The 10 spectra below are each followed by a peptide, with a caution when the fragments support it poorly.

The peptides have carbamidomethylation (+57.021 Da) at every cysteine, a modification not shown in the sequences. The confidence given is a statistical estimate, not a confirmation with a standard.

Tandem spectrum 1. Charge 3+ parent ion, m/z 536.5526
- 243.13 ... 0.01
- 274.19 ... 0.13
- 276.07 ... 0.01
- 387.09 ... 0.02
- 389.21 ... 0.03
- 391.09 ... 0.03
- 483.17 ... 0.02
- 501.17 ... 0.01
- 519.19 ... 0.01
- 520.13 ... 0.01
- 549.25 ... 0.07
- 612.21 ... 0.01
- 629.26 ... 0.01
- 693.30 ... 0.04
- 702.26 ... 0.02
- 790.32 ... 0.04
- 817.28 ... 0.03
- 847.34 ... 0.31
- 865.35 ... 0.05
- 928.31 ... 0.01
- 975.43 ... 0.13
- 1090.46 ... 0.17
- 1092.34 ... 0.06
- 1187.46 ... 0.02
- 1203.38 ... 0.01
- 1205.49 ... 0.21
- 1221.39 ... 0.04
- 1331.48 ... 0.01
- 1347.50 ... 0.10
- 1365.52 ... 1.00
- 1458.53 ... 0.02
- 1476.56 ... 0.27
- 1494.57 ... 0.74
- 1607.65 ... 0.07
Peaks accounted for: {"274.19": "y2 +VR", "389.21": "y3 +D", "549.25": "y4 +C", "693.30": "y6 +GS", "790.32": "y7 +D(-18.01)", "847.34": "y8 +G", "975.43": "y9 +K", "1090.46": "y10 +D", "1205.49": "y11 +D", "1365.52": "y12 +C", "1494.57": "y13 +E", "243.13": "b2 +IE", "1187.46": "y11-H2O", "1347.50": "y12-H2O", "1476.56": "y13-H2O", "1607.65": "precursor", "276.07": "int(CD)", "391.09": "int(CDD)", "519.19": "int(CDDK)", "520.13": "int(ECDD)"}
Peptide: IECDDKGD(-18.01)GSCDVR
Estimated probability: 0.75
Other contenders: IECDD(-18.01)KGDGSCDVR (prob. 0.05)
Too few site-determining ions to place the modification firmly.

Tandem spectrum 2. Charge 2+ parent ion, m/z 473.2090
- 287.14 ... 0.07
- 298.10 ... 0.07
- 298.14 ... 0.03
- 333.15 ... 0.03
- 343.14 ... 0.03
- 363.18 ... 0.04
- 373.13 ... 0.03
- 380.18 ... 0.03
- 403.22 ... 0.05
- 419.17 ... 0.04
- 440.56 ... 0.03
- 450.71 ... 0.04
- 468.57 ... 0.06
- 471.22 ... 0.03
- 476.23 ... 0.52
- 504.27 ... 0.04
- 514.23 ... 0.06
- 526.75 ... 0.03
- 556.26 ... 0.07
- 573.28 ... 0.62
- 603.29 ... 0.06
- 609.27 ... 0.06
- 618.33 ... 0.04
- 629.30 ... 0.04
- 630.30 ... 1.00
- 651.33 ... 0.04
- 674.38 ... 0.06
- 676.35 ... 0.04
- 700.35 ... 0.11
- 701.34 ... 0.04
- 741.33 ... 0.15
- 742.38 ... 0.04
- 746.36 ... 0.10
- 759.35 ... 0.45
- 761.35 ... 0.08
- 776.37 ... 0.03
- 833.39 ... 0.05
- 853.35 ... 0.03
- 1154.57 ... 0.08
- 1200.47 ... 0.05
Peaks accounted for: {"363.18": "y3 +GMR", "476.23": "y4 +P(+15.99)", "573.28": "y5 +P", "287.14": "y5²⁺", "630.30": "y6 +G", "759.35": "y7 +E", "380.18": "y7²⁺", "373.13": "b4", "556.26": "y5-NH3", "741.33": "y7-H2O", "298.10": "b3-H2O"}
Peptide: GEEGPP(+15.99)GMR
Estimated probability: 0.75

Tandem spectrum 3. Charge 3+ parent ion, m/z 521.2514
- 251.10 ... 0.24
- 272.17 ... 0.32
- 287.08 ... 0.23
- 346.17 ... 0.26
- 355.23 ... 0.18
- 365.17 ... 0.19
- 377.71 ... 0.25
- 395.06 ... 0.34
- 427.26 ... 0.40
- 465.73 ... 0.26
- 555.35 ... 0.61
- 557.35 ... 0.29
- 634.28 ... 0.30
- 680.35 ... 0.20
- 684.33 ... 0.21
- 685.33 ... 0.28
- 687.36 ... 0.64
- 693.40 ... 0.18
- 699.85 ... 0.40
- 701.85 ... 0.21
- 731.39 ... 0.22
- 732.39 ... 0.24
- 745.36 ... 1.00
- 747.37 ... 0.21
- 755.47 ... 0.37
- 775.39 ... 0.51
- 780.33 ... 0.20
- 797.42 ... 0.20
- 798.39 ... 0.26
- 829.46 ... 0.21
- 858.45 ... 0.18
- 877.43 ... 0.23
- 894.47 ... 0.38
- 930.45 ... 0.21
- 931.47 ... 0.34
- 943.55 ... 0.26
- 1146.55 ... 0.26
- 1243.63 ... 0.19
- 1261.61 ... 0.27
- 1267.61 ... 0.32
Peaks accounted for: {"930.45": "y8", "465.73": "y8²⁺", "699.85": "y12²⁺", "251.10": "b2 +YS", "365.17": "b6²⁺", "346.17": "b3-H2O"}
Peptide: YSIMHPGTHVWPH
Estimated probability: 0.35

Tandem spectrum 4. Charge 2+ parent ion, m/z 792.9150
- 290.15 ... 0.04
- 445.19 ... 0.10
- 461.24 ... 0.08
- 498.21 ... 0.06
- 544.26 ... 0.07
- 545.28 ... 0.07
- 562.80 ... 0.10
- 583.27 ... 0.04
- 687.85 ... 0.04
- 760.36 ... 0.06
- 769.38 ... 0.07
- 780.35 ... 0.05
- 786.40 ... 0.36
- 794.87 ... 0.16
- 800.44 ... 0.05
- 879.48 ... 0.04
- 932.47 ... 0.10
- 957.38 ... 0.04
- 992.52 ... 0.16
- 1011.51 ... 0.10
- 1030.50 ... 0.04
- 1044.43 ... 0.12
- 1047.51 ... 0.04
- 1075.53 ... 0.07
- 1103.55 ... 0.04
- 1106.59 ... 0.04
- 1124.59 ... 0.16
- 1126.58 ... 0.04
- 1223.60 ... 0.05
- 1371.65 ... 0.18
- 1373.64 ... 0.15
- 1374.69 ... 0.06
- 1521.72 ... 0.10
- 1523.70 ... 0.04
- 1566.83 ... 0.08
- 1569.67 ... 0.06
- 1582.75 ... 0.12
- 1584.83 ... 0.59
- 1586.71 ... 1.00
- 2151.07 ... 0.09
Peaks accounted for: {"786.40": "y7", "562.80": "y10²⁺ +PLQ", "1374.69": "y12 +YS", "687.85": "y12²⁺", "461.24": "b4", "1011.51": "b9", "1124.59": "b10 +I", "1106.59": "b10-H2O", "1584.83": "precursor", "583.27": "int(PDIEQ)"}
Peptide: PLYSPLQPDIEQGK
Estimated probability: 0.70

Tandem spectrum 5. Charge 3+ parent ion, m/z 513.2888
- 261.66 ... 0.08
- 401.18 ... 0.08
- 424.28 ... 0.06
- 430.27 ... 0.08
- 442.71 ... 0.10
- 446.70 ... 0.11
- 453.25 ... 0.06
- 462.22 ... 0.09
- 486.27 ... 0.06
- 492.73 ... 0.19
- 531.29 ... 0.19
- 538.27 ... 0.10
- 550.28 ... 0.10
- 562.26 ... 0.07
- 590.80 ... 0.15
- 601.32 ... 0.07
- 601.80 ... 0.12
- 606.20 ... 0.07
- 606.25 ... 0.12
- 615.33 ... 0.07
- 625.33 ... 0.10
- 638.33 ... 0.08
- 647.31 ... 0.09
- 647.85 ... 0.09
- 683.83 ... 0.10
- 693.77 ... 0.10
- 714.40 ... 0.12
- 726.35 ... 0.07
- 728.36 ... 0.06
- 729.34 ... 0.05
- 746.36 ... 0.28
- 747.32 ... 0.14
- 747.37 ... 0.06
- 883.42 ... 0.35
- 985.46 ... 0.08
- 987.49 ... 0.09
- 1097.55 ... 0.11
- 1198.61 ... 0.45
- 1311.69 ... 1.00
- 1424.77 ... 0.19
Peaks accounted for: {"746.36": "y7", "883.42": "y8 +H", "492.73": "y9²⁺ +T", "1097.55": "y10 +L", "1198.61": "y11 +T", "1311.69": "y12 +L", "1424.77": "y13 +I", "728.36": "y7-H2O", "729.34": "y7-NH3", "590.80": "y11-H2O²⁺"}
Peptide: LILTLTHGT(-18.01)AVCTR
Estimated probability: 0.45
Other contenders: LILTLTHGTAVCT(-18.01)R (prob. 0.45)
Too few site-determining ions to place the modification firmly.

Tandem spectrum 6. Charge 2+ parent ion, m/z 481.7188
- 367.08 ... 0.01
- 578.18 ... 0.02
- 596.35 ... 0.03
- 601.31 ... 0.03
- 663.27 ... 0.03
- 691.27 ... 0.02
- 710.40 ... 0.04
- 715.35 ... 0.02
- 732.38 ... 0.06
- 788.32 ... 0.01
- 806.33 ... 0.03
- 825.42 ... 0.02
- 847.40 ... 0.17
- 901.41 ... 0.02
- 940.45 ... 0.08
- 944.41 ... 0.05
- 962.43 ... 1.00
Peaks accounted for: {"596.35": "y5", "710.40": "y6 +N", "847.40": "y7 +D(+21.98)", "367.08": "b3 +DD(+21.98)N", "578.18": "b5 +PN", "691.27": "b6 +L", "788.32": "b7 +P", "663.27": "a6", "962.43": "precursor"}
Peptide: DDNPNLPR with a sodium ion in place of a proton (+21.982 Da) (unlocalised)
Estimated probability: 0.90

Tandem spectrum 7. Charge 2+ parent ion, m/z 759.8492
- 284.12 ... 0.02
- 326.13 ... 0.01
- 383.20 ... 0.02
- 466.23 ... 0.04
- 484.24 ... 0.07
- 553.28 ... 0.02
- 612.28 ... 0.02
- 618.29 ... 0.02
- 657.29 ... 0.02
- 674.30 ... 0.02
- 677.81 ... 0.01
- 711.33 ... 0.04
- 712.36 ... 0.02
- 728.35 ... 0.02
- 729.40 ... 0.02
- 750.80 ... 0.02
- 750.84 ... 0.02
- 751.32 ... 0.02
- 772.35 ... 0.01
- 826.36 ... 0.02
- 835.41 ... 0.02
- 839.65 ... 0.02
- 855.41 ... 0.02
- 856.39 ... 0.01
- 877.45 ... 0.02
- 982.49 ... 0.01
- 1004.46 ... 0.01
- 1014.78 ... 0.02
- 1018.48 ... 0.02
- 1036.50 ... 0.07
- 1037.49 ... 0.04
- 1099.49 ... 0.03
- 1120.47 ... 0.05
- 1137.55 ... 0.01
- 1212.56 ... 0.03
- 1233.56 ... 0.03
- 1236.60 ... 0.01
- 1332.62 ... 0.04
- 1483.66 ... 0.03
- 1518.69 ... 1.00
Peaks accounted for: {"1120.47": "y10", "1233.56": "y11 +L", "1332.62": "y12 +V", "1212.56": "b12", "618.29": "y6-NH3", "750.84": "precursor-H2O²⁺", "1518.69": "precursor"}
Peptide: GEVLDNSFTGGICK and a sodium ion in place of a proton (+21.982 Da), position not fixed by the fragments
Estimated probability: 0.40

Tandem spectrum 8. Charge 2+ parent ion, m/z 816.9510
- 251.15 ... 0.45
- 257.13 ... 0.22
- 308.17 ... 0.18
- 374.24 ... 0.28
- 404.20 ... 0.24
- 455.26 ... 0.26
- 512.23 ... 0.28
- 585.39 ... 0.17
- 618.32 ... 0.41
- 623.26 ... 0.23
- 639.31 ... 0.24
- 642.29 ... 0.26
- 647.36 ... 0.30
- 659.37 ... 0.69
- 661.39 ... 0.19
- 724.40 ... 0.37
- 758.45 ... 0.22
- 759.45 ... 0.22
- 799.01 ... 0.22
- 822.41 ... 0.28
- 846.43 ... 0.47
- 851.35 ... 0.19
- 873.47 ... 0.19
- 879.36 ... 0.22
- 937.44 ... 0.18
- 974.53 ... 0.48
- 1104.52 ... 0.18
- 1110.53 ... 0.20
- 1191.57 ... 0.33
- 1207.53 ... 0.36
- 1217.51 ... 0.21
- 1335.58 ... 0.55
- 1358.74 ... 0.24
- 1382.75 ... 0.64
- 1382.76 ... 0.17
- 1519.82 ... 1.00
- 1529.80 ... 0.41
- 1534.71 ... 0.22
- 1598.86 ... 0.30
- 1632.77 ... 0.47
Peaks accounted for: {"374.24": "y3 +VQK", "659.37": "y6 +PST", "758.45": "y7 +V", "873.47": "y8 +D", "1382.75": "y13", "1519.82": "y14 +H", "251.15": "b2 +LH", "308.17": "b3 +G", "647.36": "b6 +PEI", "974.53": "b9 +LDV", "1358.74": "b13"}
Peptide: LHGPEILDVPSTVQK
Estimated probability: 0.99
Modified residues: none
Formula: C73H121N19O23

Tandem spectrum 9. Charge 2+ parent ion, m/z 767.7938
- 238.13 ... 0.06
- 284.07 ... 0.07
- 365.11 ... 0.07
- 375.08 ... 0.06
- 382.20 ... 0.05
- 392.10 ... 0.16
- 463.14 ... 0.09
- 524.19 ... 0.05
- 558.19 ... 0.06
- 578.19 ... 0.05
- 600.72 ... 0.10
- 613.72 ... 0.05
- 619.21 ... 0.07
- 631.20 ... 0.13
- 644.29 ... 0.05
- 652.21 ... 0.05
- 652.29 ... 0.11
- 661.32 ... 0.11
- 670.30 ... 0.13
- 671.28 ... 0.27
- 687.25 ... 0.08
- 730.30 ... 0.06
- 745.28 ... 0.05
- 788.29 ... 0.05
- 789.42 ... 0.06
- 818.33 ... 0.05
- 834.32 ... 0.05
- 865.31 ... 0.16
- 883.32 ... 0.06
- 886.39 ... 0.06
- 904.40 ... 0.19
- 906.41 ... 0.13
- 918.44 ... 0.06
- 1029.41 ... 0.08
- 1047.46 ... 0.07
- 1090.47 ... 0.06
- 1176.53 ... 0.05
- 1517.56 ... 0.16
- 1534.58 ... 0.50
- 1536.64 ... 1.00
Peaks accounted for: {"670.30": "y5", "904.40": "y7 +PH", "392.10": "b3 +CCA", "463.14": "b4 +A", "631.20": "b6 +AD(-18.01)", "865.31": "b8 +PH", "652.29": "y5-H2O", "886.39": "y7-H2O", "1534.58": "precursor"}
Peptide: CCAAAD(-18.01)PHECYAK
Estimated probability: 0.40

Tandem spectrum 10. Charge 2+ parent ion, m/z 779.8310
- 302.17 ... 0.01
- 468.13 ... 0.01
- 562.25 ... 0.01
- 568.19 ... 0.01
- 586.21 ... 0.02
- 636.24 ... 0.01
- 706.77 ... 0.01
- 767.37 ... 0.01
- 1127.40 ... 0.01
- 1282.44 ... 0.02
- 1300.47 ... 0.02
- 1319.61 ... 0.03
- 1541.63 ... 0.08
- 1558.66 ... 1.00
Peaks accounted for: {"468.13": "b4", "1282.44": "b11-NH3", "1558.66": "precursor"}
Peptide: SNEDQSMGNWQIK with a sodium ion in place of a proton (+21.982 Da) (unlocalised)
Estimated probability: 0.40

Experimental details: The biological source of the sample is Homo sapiens. The protease used was trypsin. Instrument | timsTOF Pro. Where isotope peaks gave a fragment's charge, it was converted to its singly charged m/z.